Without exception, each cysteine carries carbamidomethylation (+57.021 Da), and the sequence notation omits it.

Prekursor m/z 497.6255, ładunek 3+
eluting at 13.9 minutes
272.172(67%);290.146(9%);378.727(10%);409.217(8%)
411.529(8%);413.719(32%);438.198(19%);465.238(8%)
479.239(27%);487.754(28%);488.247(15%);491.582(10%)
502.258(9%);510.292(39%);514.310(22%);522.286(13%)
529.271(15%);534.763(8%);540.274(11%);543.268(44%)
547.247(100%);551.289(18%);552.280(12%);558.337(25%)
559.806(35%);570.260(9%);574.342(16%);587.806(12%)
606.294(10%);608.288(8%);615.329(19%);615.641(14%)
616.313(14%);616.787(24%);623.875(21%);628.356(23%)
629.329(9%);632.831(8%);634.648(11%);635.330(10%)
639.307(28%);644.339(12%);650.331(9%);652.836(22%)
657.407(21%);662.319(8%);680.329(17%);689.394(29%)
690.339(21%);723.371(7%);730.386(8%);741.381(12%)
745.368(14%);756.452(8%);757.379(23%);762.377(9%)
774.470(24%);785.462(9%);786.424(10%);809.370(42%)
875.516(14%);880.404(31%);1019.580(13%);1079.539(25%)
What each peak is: 510.292 = y9^2; 558.337 = y5; 574.342 = y10^2; 623.875 = y11^2; 657.407 = y6; 689.394 = y12^2; 785.462 = y7; 1019.580 = y9
Ranking:
* IMVKPHQVGVVQR - 90%
Modified residues: none; Precursor error: -0.3 ppm; Share of listed intensity explained: 14%; Taxon: Myxococcus xanthus; Observed mass: 1489.855 Da
Likely co-fragmented peptide: LAEELGM(ox)SK, charge 2, m/z 497.25; its peaks: 551.289 = y5; 680.329 = y6; 809.370 = y7; 880.404 = y8

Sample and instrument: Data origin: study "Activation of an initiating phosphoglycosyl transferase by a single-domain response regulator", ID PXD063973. This one is from Myxococcus xanthus DK 1622. Recorded for this sample: strain: DK1622 background; material: cells. Cleavage enzyme: trypsin. For these measurements the instrument was Orbitrap Exploris 480 and fragmentation was done by HCD.